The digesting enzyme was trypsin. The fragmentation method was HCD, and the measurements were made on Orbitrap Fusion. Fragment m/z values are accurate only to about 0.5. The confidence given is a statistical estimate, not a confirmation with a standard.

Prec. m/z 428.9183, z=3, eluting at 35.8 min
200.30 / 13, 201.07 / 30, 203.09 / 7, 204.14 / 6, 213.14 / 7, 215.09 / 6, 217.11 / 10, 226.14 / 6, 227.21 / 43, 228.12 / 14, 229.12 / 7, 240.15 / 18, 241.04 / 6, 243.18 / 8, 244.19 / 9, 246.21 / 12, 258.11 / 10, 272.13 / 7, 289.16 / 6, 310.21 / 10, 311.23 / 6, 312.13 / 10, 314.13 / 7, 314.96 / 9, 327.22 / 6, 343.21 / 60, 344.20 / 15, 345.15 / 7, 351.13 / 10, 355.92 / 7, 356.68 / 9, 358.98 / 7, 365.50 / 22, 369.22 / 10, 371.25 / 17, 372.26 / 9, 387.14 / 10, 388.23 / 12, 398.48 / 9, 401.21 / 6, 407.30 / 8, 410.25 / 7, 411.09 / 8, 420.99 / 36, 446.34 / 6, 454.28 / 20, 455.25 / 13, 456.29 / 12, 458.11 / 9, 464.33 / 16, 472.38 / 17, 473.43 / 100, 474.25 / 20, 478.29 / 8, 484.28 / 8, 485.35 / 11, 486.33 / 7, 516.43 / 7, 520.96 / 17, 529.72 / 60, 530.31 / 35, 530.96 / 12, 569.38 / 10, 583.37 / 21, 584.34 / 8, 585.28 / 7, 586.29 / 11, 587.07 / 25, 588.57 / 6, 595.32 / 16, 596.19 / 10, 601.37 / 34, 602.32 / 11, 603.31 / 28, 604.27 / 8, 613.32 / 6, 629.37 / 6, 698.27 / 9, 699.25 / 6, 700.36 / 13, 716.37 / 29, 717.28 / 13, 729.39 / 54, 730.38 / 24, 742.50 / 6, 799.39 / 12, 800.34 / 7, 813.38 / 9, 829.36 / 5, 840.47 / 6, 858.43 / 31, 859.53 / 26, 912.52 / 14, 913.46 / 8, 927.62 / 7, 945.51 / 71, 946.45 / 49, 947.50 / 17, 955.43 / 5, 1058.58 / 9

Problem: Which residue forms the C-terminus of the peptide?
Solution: That is lysine (K).

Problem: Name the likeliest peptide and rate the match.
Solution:
- LILSEKEEPVK, very strong, 99%

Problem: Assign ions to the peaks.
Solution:
227.21 b2
246.21 y2
343.21 y3
365.50 y6^2
407.30 b7^2
454.28 y4-18
472.38 y4
473.43 y8^2
529.72 y9^2
586.29 y10^2
601.37 y5
602.32 y5 M+1
729.39 y6
730.38 y6 M+1
840.47 y7-18
858.43 y7
945.51 y8
946.45 y8 M+1
1058.58 y9

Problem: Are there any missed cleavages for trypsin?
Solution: No cut occurred after K6, so the count is 1.